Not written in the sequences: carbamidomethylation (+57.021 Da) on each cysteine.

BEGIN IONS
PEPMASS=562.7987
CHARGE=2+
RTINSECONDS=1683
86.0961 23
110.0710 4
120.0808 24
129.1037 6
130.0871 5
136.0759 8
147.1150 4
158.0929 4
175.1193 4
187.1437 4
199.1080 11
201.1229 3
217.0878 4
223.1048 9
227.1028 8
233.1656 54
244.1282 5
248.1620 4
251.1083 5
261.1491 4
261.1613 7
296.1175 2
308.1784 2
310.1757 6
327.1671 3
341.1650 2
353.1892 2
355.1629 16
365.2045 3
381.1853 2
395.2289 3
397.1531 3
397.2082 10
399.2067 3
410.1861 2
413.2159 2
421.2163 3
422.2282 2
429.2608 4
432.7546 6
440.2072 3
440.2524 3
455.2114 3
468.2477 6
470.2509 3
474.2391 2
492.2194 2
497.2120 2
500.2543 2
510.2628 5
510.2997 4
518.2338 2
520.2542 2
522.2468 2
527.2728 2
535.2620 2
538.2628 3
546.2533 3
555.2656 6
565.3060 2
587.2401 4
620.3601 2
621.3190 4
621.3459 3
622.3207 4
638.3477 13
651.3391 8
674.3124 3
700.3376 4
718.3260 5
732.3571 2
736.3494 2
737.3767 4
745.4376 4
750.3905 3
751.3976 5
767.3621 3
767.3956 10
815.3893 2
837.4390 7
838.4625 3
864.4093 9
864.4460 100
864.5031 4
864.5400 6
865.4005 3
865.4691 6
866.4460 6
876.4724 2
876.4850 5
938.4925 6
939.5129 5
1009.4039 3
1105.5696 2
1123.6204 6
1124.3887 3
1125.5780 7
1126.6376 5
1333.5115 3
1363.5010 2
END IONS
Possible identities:
  FIPEQLSYK	0.99
Mass error: -7.6 ppm; Bond coverage: 7 of 8; Precursor neutral mass: 1123.583 Da; Residues the ladder does not order: F1-I2
Peak assignments: [(86.0961, "immonium L/I"), (120.0808, "immonium F"), (129.1037, "y1-H2O"), (130.0871, "y1-NH3"), (136.0759, "immonium Y"), (147.1150, "y1"), (199.1080, "internal PE-CO"), (201.1229, "internal LS"), (227.1028, "internal PE"), (233.1656, "a2"), (261.1613, "b2"), (310.1757, "y2"), (355.1629, "internal PEQ"), (397.2082, "y3"), (468.2477, "internal IPEQ"), (510.2997, "y4"), (621.3190, "y5-NH3"), (638.3477, "y5"), (767.3956, "y6"), (864.4460, "y7")]

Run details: The sample under study is from Schistosoma haematobium. Recorded for this sample: run type: fraction series; strain: Egyptian strain; extract: OFFGEL fraction, trypsin digest; fraction: 9. The protease used was trypsin. Acquisition was done on TripleTOF 5600.